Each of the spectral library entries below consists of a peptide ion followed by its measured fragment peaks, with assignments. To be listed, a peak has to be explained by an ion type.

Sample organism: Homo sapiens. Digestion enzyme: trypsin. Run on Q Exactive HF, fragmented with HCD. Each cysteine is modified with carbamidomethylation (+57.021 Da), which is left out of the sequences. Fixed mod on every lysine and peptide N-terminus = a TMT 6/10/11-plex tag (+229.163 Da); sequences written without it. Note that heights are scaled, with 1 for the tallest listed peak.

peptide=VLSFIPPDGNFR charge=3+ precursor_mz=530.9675
112.09 <0.03> "Imm-R-NH3"
120.08 <0.46> "Imm-F"
158.09 <0.07> "y1-NH3"
172.07 <0.04> "internal GN"
175.12 <0.15> "y1"
185.09 <0.05> "internal PD-CO"
213.09 <0.07> "internal PD"
230.17 <0.43> "cleaved tag"
270.11 <0.05> "internal PDG"
287.10 <0.04> "internal DGN"
301.24 <0.23> "a1"
305.16 <0.08> "y2-NH3"
322.19 <0.05> "y2"
329.24 <0.41> "b1"
353.17 <0.14> "y6(2+)"
384.15 <0.06> "internal PDGN"
401.70 <0.08> "y7(2+)"
414.33 <0.04> "a2"
419.20 <0.03> "y3-NH3"
442.32 <0.45> "b2"
476.23 <0.04> "y4-NH3"
481.20 <0.02> "internal PPDGN"
493.25 <0.73> "y4"
501.36 <0.12> "a3"
511.34 <0.39> "b3-H2O"
529.35 <1.00> "b3"
591.25 <0.05> "y5-NH3"
608.28 <0.29> "y5"
648.43 <0.33> "a4"
658.41 <0.26> "b4-H2O"
676.42 <0.37> "b4"
688.30 <0.05> "y6-NH3"
705.33 <0.53> "y6"
761.51 <0.04> "a5"
784.37 <0.03> "y7-H2O"
785.36 <0.03> "y7-NH3"
789.51 <0.04> "b5"
802.38 <0.23> "y7"
ID confidence: secure, 99%

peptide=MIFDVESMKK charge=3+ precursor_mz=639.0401
120.08 <0.15> "Imm-F"
230.17 <1.00> "cleaved tag"
333.22 <0.18> "a1"
361.21 <0.43> "b1"
376.19 <0.05> "internal IFD"
376.28 <0.19> "y1"
446.30 <0.07> "a2"
474.30 <0.24> "b2"
476.31 <0.12> "y4(2+)"
590.36 <0.12> "y6(2+)"
621.36 <0.10> "b3"
721.41 <0.07> "y8(2+)"
733.53 <0.05> "y2"
736.39 <0.44> "b4"
777.95 <0.07> "y9(2+)"
835.46 <0.07> "b5"
951.61 <0.06> "y4"
964.50 <0.07> "b6"
1051.53 <0.04> "b7"
1080.65 <0.06> "y5"
1179.72 <0.03> "y6"
1294.75 <0.04> "y7"
1441.81 <0.03> "y8"
ID confidence: secure, 99%

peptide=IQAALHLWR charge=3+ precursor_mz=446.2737
110.07 <1.00> "Imm-H"
112.09 <0.04> "Imm-R-NH3"
158.09 <0.11> "y1-NH3"
159.09 <0.06> "Imm-W"
175.12 <0.58> "y1"
223.16 <0.19> "internal LH-CO"
230.17 <0.42> "cleaved tag"
251.15 <0.28> "internal LH"
272.18 <0.05> "internal LW-CO"
300.17 <0.06> "internal LW"
306.17 <0.13> "y4(2+)"
315.26 <0.17> "a1"
322.19 <0.04> "internal ALH"
343.25 <0.39> "b1"
344.17 <0.11> "y2-NH3"
361.20 <0.24> "y2"
364.23 <0.05> "internal LHL"
443.32 <0.05> "a2"
457.26 <0.04> "y3-NH3"
471.31 <0.65> "b2"
474.28 <0.41> "y3"
514.36 <0.18> "a3"
542.35 <0.70> "b3"
585.39 <0.12> "a4"
594.32 <0.04> "y4-NH3"
611.34 <0.27> "y4"
613.39 <0.49> "b4"
698.48 <0.04> "a5"
724.43 <0.07> "y5"
726.47 <0.13> "b5"
795.46 <0.04> "y6"
ID confidence: secure, 99%

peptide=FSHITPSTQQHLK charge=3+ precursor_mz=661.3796
110.07 <0.88> "Imm-H"
157.10 <0.04> "internal PS-CO"
167.08 <0.05> "internal PS-H2O"
185.09 <0.09> "internal PS"
212.10 <0.12> "internal TQ-H2O"
223.16 <0.10> "internal HI-CO"
225.10 <0.11> "internal SH"
230.11 <0.06> "internal TQ"
230.17 <0.67> "cleaved tag"
251.15 <0.12> "internal HI"
301.17 <0.17> "b3(2+)"
313.71 <0.07> "y3(2+)"
338.18 <0.05> "internal SHI"
349.24 <0.06> "a1"
376.28 <0.77> "y1"
377.24 <0.18> "b1"
399.23 <0.09> "b5-H2O(2+)"
408.23 <0.19> "b5(2+)"
414.20 <0.06> "internal PSTQ"
436.28 <0.06> "a2"
446.26 <0.05> "b2-H2O"
464.27 <0.42> "b2"
489.36 <0.80> "y2"
573.34 <0.29> "a3"
583.32 <0.11> "b3-H2O"
601.33 <1.00> "b3"
626.42 <0.38> "y3"
686.42 <0.11> "a4"
714.41 <0.40> "b4"
737.45 <0.11> "y4-NH3"
754.48 <0.06> "y4"
797.45 <0.10> "b5-H2O"
815.46 <0.34> "b5"
865.51 <0.06> "y5-NH3"
1167.67 <0.12> "y8"
ID confidence: secure, 99%